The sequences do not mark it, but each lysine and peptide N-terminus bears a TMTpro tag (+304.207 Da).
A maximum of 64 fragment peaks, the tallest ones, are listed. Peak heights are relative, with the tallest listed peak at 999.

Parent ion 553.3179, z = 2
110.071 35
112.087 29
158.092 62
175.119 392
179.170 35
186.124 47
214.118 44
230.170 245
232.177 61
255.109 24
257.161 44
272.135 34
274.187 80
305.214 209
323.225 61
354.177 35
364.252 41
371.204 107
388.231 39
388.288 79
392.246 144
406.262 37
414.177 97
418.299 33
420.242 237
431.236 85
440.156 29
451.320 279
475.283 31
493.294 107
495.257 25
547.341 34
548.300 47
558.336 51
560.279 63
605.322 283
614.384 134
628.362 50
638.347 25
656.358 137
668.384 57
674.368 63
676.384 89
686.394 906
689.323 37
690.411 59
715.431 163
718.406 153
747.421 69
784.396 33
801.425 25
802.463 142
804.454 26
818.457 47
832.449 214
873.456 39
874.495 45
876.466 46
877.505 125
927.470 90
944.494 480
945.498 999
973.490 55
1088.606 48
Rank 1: DQGINVR - 0.99
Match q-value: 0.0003; Organism: Mus musculus; Order taken from the database: none
Peak annotations:
110.071 35 n/a
112.087 29 imm. R-NH3
158.092 62 y1-NH3
175.119 392 y1
179.170 35 n/a
186.124 47 n/a
214.118 44 n/a
230.170 245 n/a
232.177 61 n/a
255.109 24 n/a
257.161 44 y2-NH3
272.135 34 n/a
274.187 80 y2
305.214 209 intact tag
323.225 61 n/a
354.177 35 n/a
364.252 41 n/a
371.204 107 y3-NH3
388.231 39 y3
388.288 79 n/a
392.246 144 a1
406.262 37 n/a
414.177 97 n/a
418.299 33 n/a
420.242 237 b1
431.236 85 n/a
440.156 29 n/a
451.320 279 n/a
475.283 31 n/a
493.294 107 n/a
495.257 25 n/a
547.341 34 n/a
548.300 47 b2
558.336 51 y5
560.279 63 n/a
605.322 283 b3
614.384 134 n/a
628.362 50 n/a
638.347 25 n/a
656.358 137 n/a
668.384 57 n/a
674.368 63 n/a
676.384 89 n/a
686.394 906 y6
689.323 37 n/a
690.411 59 a4
715.431 163 n/a
718.406 153 b4
747.421 69 n/a
784.396 33 n/a
801.425 25 n/a
802.463 142 n/a
804.454 26 a5
818.457 47 n/a
832.449 214 b5
873.456 39 n/a
874.495 45 n/a
876.466 46 n/a
877.505 125 n/a
927.470 90 n/a
944.494 480 n/a
945.498 999 n/a
973.490 55 n/a
1088.606 48 n/a

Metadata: This sample is of Mus musculus origin. Conditions of this sample: strain: C57BL/6J; genotype: wild type; mixed in run: ages 6, 15, 24 and 30 months. Proteins were digested with trypsin. Tandem mass spectra were obtained on Orbitrap Fusion Lumos.